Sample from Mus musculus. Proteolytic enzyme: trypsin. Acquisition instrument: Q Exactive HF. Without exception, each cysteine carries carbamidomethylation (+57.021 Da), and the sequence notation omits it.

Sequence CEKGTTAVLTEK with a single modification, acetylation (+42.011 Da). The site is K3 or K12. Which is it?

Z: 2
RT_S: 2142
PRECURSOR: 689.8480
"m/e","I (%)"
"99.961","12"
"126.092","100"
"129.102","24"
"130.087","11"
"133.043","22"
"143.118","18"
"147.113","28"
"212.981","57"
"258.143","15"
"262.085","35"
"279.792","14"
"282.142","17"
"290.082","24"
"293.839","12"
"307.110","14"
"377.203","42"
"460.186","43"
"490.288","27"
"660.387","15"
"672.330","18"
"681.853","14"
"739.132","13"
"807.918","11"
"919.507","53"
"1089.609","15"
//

Judged by y3 at 377.203, b3 at 460.186 and y9 at 919.507, the fit is to K3 and not to K12. K3 carries the modification: CEK(ac)GTTAVLTEK.

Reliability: 0.99
Marked peaks:
Imm-K(ac)-NH3	126.09
y9	919.51
b3	460.19
y3	377.20
a2	262.09
y1	147.11
y4	490.29
b2	290.08
y1-H2O	129.10
a1	133.04
Imm-K(ac)	143.12
y2-H2O	258.14
y10	1089.61
y6	660.39
y1-NH3	130.09